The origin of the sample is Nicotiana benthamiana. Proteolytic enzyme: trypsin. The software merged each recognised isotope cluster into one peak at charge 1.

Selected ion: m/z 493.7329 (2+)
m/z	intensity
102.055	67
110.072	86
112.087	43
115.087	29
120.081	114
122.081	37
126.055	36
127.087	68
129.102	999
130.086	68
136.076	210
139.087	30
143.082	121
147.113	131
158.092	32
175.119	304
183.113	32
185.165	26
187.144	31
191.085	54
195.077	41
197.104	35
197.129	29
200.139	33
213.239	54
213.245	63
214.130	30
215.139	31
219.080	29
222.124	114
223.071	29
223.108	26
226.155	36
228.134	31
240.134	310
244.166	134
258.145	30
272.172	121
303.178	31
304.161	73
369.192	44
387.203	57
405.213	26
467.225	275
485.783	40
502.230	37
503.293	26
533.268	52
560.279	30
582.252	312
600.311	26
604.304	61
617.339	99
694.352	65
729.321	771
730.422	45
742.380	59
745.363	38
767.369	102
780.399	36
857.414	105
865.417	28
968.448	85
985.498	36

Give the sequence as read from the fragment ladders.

The neutral mass calculated from the precursor m/z 493.7329 and charge 2+ is 985.451 Da.

Beginning at water plus a proton (19.018), read the y ions from the C-terminus:
y1 175.119: +156.101 = R
y2 304.161: +129.042 = E
y3 467.225: +163.064 = Y
y4 582.252: +115.027 = D
y5 729.321: +147.069 = F
y6 857.414: +128.093 = K
Between the last y ion and the whole peptide (MH+): 129.04 = E

b series from the N-terminal end, starting value H+ (1.007):
b2 258.145: +257.138 = a gap that fits E + K, or R + T (order open)
b3 405.213: +147.068 = F

The sequence assigned to this spectrum is EKFDYER, and its computed mass is 985.451 Da.

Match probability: 99%
Explained peaks: y5 = 729.32, y4 = 582.25, b2-18 = 240.13, y1 = 175.12, y3 = 467.23, Imm-Y = 136.08, Imm-F = 120.08, y6 = 857.41, y2 = 304.16, a1 = 102.06, b3-18 = 387.20, Imm-R-17 = 112.09, b4-18 = 502.23, y1-17 = 158.09, b2 = 258.15, b3 = 405.21